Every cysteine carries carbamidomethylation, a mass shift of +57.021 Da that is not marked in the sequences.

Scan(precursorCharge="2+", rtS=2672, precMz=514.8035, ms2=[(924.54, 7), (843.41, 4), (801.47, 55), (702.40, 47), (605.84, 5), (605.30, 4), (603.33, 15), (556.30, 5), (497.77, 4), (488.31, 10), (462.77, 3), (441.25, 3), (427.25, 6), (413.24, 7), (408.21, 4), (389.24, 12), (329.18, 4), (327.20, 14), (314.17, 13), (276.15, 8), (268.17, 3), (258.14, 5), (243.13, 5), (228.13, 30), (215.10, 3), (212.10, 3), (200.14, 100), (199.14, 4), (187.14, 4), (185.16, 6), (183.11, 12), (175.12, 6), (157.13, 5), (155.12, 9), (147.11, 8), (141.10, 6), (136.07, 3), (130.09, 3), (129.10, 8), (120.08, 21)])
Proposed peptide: NLVVDVLEK (0.99)
Chemical formula: C46H81N11O15; Precursor mass error: +1.1 ppm; Matched intensity: 75%; Backbone bonds with an ion: 7 of 8; Protein: Cell division control protein 45 homolog (evl-18, Q7JMR0); Organism: Caenorhabditis elegans; Order not fixed by the main ion series: N1-L2
Assignments: {"129.10": "y1-18", "130.09": "y1-17", "147.11": "y1", "199.14": "int. VV", "200.14": "a2", "215.10": "int. VD", "228.13": "b2", "243.13": "int. LE", "258.14": "y2-18", "276.15": "y2", "314.17": "int. VVD", "327.20": "b3", "389.24": "y3", "413.24": "int. VVDV", "427.25": "int. LVVD", "488.31": "y4", "603.33": "y5", "702.40": "y6", "801.47": "y7"}

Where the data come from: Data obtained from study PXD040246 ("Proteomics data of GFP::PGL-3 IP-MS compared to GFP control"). Material from Caenorhabditis elegans was analysed. Sample conditions: material: embryos; treatment: heat stress (26 °C); extract: GFP-Trap immunoprecipitation. Proteolysis was carried out with trypsin. Run on Orbitrap Exploris 480, fragmented with HCD.